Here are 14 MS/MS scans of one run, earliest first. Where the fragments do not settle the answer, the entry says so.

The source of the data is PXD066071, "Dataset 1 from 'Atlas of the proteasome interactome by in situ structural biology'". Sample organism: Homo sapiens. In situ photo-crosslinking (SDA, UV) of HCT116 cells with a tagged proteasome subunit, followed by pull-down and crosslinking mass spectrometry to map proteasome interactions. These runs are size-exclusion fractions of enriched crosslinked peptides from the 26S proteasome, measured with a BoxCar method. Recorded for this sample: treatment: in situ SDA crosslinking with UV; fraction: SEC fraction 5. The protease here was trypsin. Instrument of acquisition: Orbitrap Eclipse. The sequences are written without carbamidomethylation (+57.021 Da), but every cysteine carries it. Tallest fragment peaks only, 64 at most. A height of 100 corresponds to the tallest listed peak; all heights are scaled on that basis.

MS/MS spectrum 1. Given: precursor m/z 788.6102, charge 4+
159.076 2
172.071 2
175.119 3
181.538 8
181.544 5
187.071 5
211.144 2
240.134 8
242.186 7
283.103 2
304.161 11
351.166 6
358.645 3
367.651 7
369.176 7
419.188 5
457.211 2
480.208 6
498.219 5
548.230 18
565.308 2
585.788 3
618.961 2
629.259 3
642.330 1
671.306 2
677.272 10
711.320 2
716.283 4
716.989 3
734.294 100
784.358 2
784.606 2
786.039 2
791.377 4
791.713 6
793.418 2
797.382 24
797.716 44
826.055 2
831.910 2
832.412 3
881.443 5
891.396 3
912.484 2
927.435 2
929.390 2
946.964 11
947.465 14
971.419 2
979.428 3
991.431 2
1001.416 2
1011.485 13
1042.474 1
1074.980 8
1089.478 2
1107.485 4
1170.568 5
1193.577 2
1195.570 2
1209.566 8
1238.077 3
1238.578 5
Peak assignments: 175.119: y1 +R | 304.161: y2 +E | 419.188: y3 +D | 548.230: y4 +E | 677.272: y5 +E | 734.294: y6 +G | 367.651: y6^2 | 1001.416: y9 +N(-17.03)GI | 991.431: y17^2 | 242.186: b2 +LK | 912.484: b8 | 1170.568: b10 +EE | 585.788: b10^2 | 642.330: b11^2 +I | 831.910: b14^2 +QNH | 881.443: b15^2 +V | 946.964: b16^2 +M | 1011.485: b17^2 +E | 1209.566: b21^2 | 1238.077: b22^2 +G | 716.283: y6-18 | 358.645: y6-18^2 | 784.358: prec-17^4 | 159.076: GE-28 internal | 187.071: GE internal | 211.144: PL internal | 457.211: PLMD internal | 671.306: PLMDVD internal | 784.606: prec-17^4 isotope | 832.412: b14^2 isotope | 947.465: b16^2 isotope | 1238.578: b22^2 isotope
Putative peptide: LKPLMDVDEEIQNHVMEEN(-17.03)GIGEEDER (confidence 70%); none of these (confidence 30%)

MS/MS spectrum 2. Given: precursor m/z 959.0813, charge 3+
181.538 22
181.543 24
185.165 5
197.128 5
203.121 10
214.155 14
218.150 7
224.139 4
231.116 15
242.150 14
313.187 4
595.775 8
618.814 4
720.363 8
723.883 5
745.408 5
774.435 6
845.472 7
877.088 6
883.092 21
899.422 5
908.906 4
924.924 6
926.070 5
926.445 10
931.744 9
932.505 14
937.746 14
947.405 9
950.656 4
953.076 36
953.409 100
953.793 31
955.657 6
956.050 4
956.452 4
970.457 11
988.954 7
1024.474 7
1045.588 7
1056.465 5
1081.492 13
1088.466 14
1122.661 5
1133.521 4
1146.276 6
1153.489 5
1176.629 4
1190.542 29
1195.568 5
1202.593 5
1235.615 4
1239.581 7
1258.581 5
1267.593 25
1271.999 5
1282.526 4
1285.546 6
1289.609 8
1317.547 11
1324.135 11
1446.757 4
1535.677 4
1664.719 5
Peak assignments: 218.150: y2 +AK | 774.435: y7 | 845.472: y8 +A | 932.505: y9 +S | 1045.588: y10 +L | 1176.629: y11 +M | 908.906: y17^2 | 1088.466: y20^2 +PM(+15.99)D | 1317.547: y24^2 | 242.150: b2 +QL | 313.187: b3 +A | 1056.465: y20-64^2 | 1285.546: y24-64^2 | 224.139: b2-18 | 214.155: a2 | 937.746: prec-64^3 | 953.076: prec-18^3 | 953.409: prec-17^3
Putative peptide: QLAEEEPM(+15.99)DTDQGNSMLSAIQSEVAK, carrying a calcium ion in place of two protons (+37.947 Da) at an undetermined site (confidence 40%); none of these (confidence 60%)

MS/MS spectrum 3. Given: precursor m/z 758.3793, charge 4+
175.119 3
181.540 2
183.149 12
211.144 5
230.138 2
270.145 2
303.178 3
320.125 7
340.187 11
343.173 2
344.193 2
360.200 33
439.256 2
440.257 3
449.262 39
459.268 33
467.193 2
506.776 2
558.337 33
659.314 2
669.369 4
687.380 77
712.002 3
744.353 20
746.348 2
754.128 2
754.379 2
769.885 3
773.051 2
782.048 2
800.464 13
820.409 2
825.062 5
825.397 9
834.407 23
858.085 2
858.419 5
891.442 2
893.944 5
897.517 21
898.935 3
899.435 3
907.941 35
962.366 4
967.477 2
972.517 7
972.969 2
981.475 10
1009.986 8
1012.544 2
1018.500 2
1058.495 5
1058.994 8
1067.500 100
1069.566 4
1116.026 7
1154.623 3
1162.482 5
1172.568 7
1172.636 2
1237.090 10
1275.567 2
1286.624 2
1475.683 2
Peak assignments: 175.119: y1 +R | 303.178: y2 +Q | 360.200: y3 +G | 459.268: y4 +V | 230.138: y4^2 | 558.337: y5 +V | 687.380: y6 +E | 344.193: y6^2 | 800.464: y7 +I | 897.517: y8 +P | 449.262: y8^2 | 1012.544: y9 +D | 506.776: y9^2 | 1069.566: y10 +G | 659.314: b6 | 746.348: b7 +S | 972.517: b9 +LI | 1172.636: b11 +SI | 769.885: b14^2 +HDN | 834.407: b15^2 +E | 907.941: b16^2 +F | 981.475: b17^2 +F | 1009.986: b18^2 +G | 1067.500: b19^2 +D | 712.002: b19^3 | 1116.026: b20^2 +P | 744.353: b20^3 | 1172.568: b21^2 +I | 782.048: b21^3 | 1237.090: b22^2 +E | 825.062: b22^3 | 1286.624: b23^2 +V | 858.085: b23^3 | 343.173: y3-17 | 669.369: y6-18 | 440.257: y8-18^2 | 270.145: b3-18 | 1154.623: b11-18 | 825.397: b15-18^2 | 898.935: b16-18^2 | 899.435: b16-17^2 | 972.969: b17-17^2 | 1058.495: b19-18^2 | 1058.994: b19-17^2 | 754.128: prec-17^4 | 183.149: PI-28 internal | 211.144: PI internal | 320.125: FGD internal | 340.187: PIE internal | 439.256: PIEV internal | 467.193: FFGD internal | 754.379: prec-17^4 isotope | 858.419: b23^3 isotope
Putative peptide: SSLFSHSLISIHDNEFFGDPIEVVGQR (confidence 99%)
Monoisotopic mass: 3029.4883 Da
Order not shown by the fragments: S1-H6, S10-I11, H12-N14

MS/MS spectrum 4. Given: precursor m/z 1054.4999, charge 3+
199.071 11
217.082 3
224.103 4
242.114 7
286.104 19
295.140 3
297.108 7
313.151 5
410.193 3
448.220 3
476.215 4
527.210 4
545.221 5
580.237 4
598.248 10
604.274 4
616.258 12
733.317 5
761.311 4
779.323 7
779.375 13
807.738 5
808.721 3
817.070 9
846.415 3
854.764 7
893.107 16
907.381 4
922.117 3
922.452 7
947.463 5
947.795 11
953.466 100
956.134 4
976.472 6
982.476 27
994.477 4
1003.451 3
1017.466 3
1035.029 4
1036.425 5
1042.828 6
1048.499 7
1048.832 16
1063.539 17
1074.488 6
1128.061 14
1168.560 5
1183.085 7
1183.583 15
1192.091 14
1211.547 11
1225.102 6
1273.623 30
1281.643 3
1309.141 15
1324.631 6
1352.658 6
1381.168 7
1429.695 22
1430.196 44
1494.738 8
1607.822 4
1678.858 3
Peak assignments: 297.108: y2 +DY | 410.193: y3 +I | 1003.451: y9 | 1074.488: y10 +A | 1211.547: y11 +H | 1324.631: y12 +I | 1494.738: y14 +GL | 1607.822: y15 +L | 1678.858: y16 +A | 1035.029: y20^2 | 1063.539: y21^2 +G | 1128.061: y22^2 +E | 1192.091: y23^2 +Q | 1273.623: y24^2 +Y | 1309.141: y25^2 +A | 1352.658: y26^2 +S | 1381.168: y27^2 +G | 1429.695: y28^2 +P | 953.466: y28^3 | 982.476: y29^3 +S | 217.082: b2 +DT | 545.221: b6 | 616.258: b7 +A | 779.323: b8 +Y | 907.381: b9 +Q | 1036.425: b10 +E | 1183.085: y23-18^2 | 1183.583: y23-17^2 | 199.071: b2-18 | 286.104: b3-18 | 527.210: b6-18 | 598.248: b7-18 | 761.311: b8-18 | 1048.499: prec-18^3 | 1048.832: prec-17^3 | 224.103: SPG-18 internal | 242.114: SPG internal | 313.151: PGSA internal | 476.215: PGSAY internal | 604.274: PGSAYQ internal | 1430.196: y28^2 isotope
Putative peptide: DTSPGSAYQEGGGLYALGLIHANHGGDIIDY (confidence 99%)
Monoisotopic mass: 3160.4738 Da
Order not shown by the fragments: D1-T2, G12-Y15, G18-L19, N23-I28, D30-Y31

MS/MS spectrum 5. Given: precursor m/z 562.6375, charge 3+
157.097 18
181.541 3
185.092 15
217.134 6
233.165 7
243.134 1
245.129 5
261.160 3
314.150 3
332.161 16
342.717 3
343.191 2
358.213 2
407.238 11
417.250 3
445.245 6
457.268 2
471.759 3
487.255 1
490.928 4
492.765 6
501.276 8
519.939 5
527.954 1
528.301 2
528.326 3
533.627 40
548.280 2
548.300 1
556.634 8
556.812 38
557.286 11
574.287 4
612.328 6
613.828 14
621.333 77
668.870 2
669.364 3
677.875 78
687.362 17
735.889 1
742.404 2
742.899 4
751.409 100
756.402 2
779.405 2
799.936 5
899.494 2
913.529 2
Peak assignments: 528.326: y4 | 342.717: y5^2 +R | 407.238: y6^2 +E | 471.759: y7^2 +E | 528.301: y8^2 +L | 556.812: y9^2 +G | 621.333: y10^2 +E | 677.875: y11^2 +L | 751.409: y12^2 +F | 501.276: y12^3 | 799.936: y13^2 +P | 533.627: y13^3 | 185.092: b2 +SP | 332.161: b3 +F | 445.245: b4 +L | 574.287: b5 +E | 548.300: y9-17^2 | 612.328: y10-18^2 | 668.870: y11-18^2 | 669.364: y11-17^2 | 742.404: y12-18^2 | 742.899: y12-17^2 | 314.150: b3-18 | 157.097: a2 | 417.250: a4 | 556.634: prec-18^3 | 217.134: PF-28 internal | 233.165: FL-28 internal | 243.134: LE internal | 245.129: PF internal | 261.160: FL internal | 358.213: PFL internal | 487.255: PFLE internal
Putative peptide: SPFLEGLEERPQRK (confidence 99%)
Monoisotopic mass: 1684.8897 Da
Order not shown by the fragments: P11-K14

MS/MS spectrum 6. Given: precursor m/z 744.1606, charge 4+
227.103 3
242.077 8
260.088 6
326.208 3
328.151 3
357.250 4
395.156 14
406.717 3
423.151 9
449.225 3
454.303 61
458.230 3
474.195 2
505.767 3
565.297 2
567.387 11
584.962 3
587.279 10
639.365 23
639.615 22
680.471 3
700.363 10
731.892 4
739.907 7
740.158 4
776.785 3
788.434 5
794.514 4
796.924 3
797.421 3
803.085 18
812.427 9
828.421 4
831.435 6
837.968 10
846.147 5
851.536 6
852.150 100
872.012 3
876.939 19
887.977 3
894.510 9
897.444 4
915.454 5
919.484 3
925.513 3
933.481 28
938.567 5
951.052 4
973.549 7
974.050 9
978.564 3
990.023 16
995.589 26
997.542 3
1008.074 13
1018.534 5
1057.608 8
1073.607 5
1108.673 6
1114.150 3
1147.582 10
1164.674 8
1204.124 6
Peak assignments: 357.250: y3 +PLK | 454.303: y4 +P | 567.387: y5 +L | 680.471: y6 +L | 794.514: y7 +N | 851.536: y8 +G | 938.567: y9 +S | 995.589: y10 +G | 1108.673: y11 +I | 973.549: y18^2 | 1073.607: y20^2 +SL | 474.195: b4 | 587.279: b5 +I | 700.363: b6 +L | 828.421: b7 +Q | 915.454: b8 +S | 458.230: b8^2 | 565.297: b10^2 +LT | 739.907: b13^2 +IVH | 796.924: b14^2 +N | 876.939: b15^2 +C | 584.962: b15^3 | 933.481: b16^2 +L | 990.023: b17^2 +I | 1018.534: b18^2 +G | 1147.582: b21^2 +SGN | 1204.124: b22^2 +L | 803.085: b22^3 | 978.564: y10-17 | 897.444: b8-18 | 449.225: b8-18^2 | 505.767: b9-18^2 | 797.421: b14^2 isotope | 974.050: y18^2 isotope
Putative peptide: SRDDILQSLTIVHNCLIGSGNLLPPLK (confidence 99%)
Monoisotopic mass: 2972.6117 Da
Order not shown by the fragments: S1-D4, I11-H13, P25-K27

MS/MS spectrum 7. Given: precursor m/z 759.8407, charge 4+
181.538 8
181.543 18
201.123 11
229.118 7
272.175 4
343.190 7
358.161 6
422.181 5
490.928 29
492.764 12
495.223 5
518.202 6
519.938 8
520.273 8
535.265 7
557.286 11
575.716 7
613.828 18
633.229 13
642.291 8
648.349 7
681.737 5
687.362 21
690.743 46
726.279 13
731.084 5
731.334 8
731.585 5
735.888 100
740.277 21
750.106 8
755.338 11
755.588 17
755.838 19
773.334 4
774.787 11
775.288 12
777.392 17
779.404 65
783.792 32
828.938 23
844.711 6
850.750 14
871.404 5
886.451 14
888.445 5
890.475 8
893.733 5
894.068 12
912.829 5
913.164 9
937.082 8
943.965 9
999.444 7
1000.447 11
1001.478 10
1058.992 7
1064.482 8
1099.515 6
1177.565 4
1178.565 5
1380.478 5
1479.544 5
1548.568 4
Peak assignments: -
Putative peptide: not identified

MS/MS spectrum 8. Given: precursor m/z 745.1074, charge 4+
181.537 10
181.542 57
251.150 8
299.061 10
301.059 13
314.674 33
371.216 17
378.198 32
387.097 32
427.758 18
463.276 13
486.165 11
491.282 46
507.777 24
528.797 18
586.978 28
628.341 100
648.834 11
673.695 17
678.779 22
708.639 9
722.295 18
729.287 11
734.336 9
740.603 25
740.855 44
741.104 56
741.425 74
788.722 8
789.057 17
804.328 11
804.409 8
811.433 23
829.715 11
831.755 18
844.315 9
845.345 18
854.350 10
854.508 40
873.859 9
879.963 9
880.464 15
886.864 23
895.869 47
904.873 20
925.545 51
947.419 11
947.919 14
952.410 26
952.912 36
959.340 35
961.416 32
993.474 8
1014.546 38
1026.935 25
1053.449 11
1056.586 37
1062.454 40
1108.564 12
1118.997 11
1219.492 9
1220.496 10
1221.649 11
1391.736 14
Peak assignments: 378.198: y4 | 491.282: y5 +L | 628.341: y6 +H | 314.674: y6^2 | 741.425: y7 +I | 371.216: y7^2 | 854.508: y8 +L | 427.758: y8^2 | 925.545: y9 +A | 463.276: y9^2 | 1056.586: y10 +M | 528.797: y10^2 | 811.433: y15^2 | 879.963: y16^2 +H | 586.978: y16^3 | 673.695: y18^3 +LF | 788.722: y21^3 +DDD | 387.097: b3 +CN(-17.03)E | 486.165: b4 +V | 729.287: b6 +KD | 844.315: b7 +D | 959.340: b8 +D | 1219.492: b10 +LF | 678.779: b11^2 +H | 722.295: b12^2 +S | 854.350: b14^2 +YT | 904.873: b15^2 +T | 961.416: b16^2 +I | 1026.935: b17^2 +M | 1062.454: b18^2 +A | 708.639: b18^3 | 1118.997: b19^2 +L | 829.715: b21^3 +IH | 845.345: b14-18^2 | 895.869: b15-18^2 | 952.410: b16-18^2 | 1053.449: b18-18^2 | 740.603: prec-18^4 | 740.855: prec-17^4 | 251.150: IH internal | 741.104: prec-17^4 isotope | 789.057: y21^3 isotope | 880.464: y16^2 isotope | 952.912: b16-18^2 isotope | 1220.496: b10 isotope
Putative peptide: CN(-17.03)EVKDDDLFHSYTTIMALIHLGSSK (confidence 75%); none of these (confidence 25%)

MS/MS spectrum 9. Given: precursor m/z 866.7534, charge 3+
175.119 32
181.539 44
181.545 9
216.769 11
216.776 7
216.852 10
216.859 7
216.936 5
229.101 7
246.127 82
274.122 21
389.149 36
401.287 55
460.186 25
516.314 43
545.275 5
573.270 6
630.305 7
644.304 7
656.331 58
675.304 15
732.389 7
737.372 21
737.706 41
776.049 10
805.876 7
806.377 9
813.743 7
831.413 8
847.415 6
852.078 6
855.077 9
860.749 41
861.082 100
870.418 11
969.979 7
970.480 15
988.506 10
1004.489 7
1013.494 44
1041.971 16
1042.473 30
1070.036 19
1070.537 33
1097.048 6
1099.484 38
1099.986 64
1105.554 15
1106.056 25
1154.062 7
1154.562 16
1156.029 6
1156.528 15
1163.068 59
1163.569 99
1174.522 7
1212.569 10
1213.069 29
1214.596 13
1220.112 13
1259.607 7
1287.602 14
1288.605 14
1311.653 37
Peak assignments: -
Putative peptide: not identified

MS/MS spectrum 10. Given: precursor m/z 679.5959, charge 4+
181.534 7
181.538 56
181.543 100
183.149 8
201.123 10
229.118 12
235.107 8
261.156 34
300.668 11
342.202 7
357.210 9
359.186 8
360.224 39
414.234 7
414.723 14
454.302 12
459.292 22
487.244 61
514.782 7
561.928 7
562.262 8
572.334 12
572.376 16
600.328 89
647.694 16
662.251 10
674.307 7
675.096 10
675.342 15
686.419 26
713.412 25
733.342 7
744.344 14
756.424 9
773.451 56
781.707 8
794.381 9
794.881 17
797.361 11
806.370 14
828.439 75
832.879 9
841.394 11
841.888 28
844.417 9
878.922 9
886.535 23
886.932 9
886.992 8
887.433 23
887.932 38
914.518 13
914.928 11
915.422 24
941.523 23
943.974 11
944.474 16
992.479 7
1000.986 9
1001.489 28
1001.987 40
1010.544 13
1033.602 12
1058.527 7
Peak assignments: 261.156: y2 +NK | 360.224: y3 +V | 459.292: y4 +V | 572.376: y5 +L | 686.419: y6 +N | 773.451: y7 +S | 886.535: y8 +L | 1033.602: y9 +F | 794.881: y14^2 | 887.932: y16^2 +SV | 944.474: y17^2 +L | 1001.987: y18^2 +D | 1058.527: y19^2 +L | 359.186: b3 +RMA | 487.244: b4 +Q | 600.328: b5 +L | 300.668: b5^2 | 713.412: b6 +L | 357.210: b6^2 | 828.439: b7 +D | 414.723: b7^2 | 941.523: b8 +L | 514.782: b9^2 +S | 806.370: b14^2 | 841.888: b15^2 +A | 915.422: b16^2 +F | 756.424: y7-17 | 878.922: y16-18^2 | 1010.544: b9-18 | 797.361: b14-18^2 | 832.879: b15-18^2 | 572.334: a5 | 675.096: prec-18^4 | 675.342: prec-17^4 | 201.123: LS internal | 229.118: LD internal | 342.202: LLD internal | 414.234: SNLV internal
Putative peptide: RMAQLLDLSVDESEAFLSNLVVNK + an aluminium ion in place of three protons (+23.958 Da) (site open) (confidence 90%)

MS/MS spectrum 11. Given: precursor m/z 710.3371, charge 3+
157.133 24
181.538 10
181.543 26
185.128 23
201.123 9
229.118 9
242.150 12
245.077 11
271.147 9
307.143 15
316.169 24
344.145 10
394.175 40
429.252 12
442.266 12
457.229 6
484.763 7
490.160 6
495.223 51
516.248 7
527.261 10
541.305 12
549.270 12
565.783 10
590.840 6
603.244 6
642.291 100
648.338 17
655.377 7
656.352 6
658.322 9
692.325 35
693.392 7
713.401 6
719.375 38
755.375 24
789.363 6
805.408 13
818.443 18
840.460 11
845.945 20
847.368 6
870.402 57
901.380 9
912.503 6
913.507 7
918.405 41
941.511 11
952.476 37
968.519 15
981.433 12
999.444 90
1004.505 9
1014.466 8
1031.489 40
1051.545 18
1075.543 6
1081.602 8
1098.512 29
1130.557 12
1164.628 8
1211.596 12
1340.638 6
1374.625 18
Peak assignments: 307.143: y2 +CK | 394.175: y3 +S | 495.223: y4 +T | 642.291: y5 +F | 755.375: y6 +I | 870.402: y7 +D | 999.444: y8 +E | 1098.512: y9 +V | 1211.596: y10 +L | 1340.638: y11 +E | 185.128: b2 +AL | 316.169: b3 +M | 429.252: b4 +L | 658.322: b6 +ND | 789.363: b7 +M | 918.405: b8 +E | 1031.489: b9 +L | 1130.557: b10 +V | 1374.625: b12 +ED | 981.433: y8-18 | 901.380: b8-17 | 1014.466: b9-17 | 157.133: a2 | 201.123: VE-28 internal | 229.118: VE internal | 245.077: ED internal | 344.145: VED internal | 457.229: LVED internal | 490.160: NDME internal
Putative peptide: ALMLNDMELVEDIFTSCK (confidence 99%)
Monoisotopic mass: 2127.9891 Da
Order not shown by the fragments: A1-L2, N5-D6, C17-K18

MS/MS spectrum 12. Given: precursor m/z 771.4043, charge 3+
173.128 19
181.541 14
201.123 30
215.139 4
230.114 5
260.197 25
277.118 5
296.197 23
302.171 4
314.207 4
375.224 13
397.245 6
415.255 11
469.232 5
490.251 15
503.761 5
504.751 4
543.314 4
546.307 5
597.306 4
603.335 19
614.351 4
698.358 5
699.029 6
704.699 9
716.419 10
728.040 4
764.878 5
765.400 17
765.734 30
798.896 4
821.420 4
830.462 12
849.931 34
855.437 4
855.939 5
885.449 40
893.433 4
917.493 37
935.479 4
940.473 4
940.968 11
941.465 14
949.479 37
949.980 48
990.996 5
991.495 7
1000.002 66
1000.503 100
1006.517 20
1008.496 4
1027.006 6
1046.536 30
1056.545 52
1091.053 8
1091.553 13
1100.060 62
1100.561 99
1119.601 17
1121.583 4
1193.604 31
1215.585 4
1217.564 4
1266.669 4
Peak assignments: 260.197: y2 +LK | 375.224: y3 +D | 490.251: y4 +D | 603.335: y5 +L | 302.171: y5^2 | 716.419: y6 +L | 830.462: y7 +N | 917.493: y8 +S | 1046.536: y9 +E | 1193.604: y10 +F | 597.306: y10^2 | 764.878: y13^2 +E(+21.98)AL | 821.420: y14^2 +L | 849.931: y15^2 +G | 885.449: y16^2 +A | 949.479: y17^2 +Q | 1000.002: y18^2 +T | 1056.545: y19^2 +L | 704.699: y19^3 | 1100.060: y20^2 +S | 201.123: b2 +IS | 314.207: b3 +L | 415.255: b4 +T | 543.314: b5 +Q | 614.351: b6 +A | 935.479: b9 +GLE(+21.98) | 1006.517: b10 +A | 1119.601: b11 +L | 1266.669: b12 +F | 940.473: y17-18^2 | 940.968: y17-17^2 | 990.996: y18-18^2 | 991.495: y18-17^2 | 1091.053: y20-18^2 | 1091.553: y20-17^2 | 296.197: b3-18 | 397.245: b4-18 | 173.128: a2 | 765.400: prec-18^3 | 765.734: prec-17^3 | 215.139: LT internal | 230.114: TQ internal | 277.118: FE internal | 941.465: y17-17^2 isotope | 949.980: y17^2 isotope | 1000.503: y18^2 isotope | 1100.561: y20^2 isotope
Putative peptide: ISLTQAGLEALFESNLLDDLK plus a sodium ion in place of a proton (+21.982 Da), site not determined (confidence 90%)

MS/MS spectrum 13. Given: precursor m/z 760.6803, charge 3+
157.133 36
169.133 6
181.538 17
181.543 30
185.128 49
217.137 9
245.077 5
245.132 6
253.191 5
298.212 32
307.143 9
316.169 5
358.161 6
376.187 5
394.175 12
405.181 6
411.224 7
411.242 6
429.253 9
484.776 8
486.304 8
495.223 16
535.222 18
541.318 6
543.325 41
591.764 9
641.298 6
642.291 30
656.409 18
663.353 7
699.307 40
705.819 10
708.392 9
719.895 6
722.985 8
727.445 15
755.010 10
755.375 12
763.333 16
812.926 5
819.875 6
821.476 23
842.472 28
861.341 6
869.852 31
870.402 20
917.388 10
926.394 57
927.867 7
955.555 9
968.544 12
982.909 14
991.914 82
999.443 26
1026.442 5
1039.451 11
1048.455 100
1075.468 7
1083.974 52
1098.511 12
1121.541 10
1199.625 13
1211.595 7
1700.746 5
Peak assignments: 307.143: y2 +CK | 394.175: y3 +S | 495.223: y4 +T | 642.291: y5 +F | 755.375: y6 +I | 870.402: y7 +D | 999.443: y8 +E | 1098.511: y9 +V | 1211.595: y10 +L | 869.852: y14^2 | 926.394: y15^2 +L | 991.914: y16^2 +M | 1048.455: y17^2 +L | 699.307: y17^3 | 1083.974: y18^2 +A | 722.985: y18^3 | 185.128: b2 +LA | 298.212: b3 +L | 429.253: b4 +M | 861.341: y14-17^2 | 917.388: y15-18^2 | 982.909: y16-18^2 | 1039.451: y17-18^2 | 1075.468: y18-17^2 | 411.242: b4-18 | 157.133: a2 | 755.010: prec-17^3 | 217.137: LM-28 internal | 245.077: ED internal | 245.132: LM internal | 316.169: ALM internal | 358.161: EDI internal | 376.187: DIF internal
Putative peptide: LALMLNDMELVEDIFTSCK with a calcium ion in place of two protons (+37.947 Da); the site is not settled (confidence 90%)

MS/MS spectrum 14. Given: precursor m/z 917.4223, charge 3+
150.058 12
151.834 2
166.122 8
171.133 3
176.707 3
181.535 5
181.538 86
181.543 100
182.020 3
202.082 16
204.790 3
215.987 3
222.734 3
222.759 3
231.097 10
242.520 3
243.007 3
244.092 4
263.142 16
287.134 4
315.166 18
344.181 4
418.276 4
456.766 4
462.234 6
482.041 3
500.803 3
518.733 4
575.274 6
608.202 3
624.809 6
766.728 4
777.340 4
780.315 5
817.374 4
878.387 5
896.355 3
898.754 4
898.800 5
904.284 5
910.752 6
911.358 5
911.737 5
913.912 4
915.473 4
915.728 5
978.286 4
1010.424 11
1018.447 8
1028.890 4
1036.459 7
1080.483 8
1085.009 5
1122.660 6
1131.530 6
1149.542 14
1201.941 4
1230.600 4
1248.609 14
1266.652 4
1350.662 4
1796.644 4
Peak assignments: 150.058: y1 +M | 263.142: y2 +I | 202.082: b2 +SN | 315.166: b3 +L | 462.234: b4 +F | 777.340: b7 +EDA | 878.387: b8 +T | 1036.459: b10 +SA | 1149.542: b11 +L | 1248.609: b12 +V | 1018.447: b10-18 | 1131.530: b11-18 | 1230.600: b12-18 | 287.134: TGQ internal | 344.181: TEI internal
Putative peptide: SNLFEDATSALVTGQSYENMVTEIM (confidence 90%)
Monoisotopic mass: 2749.2463 Da
Order not shown by the fragments: S1-N2, E5-A7, S9-A10, T13-E23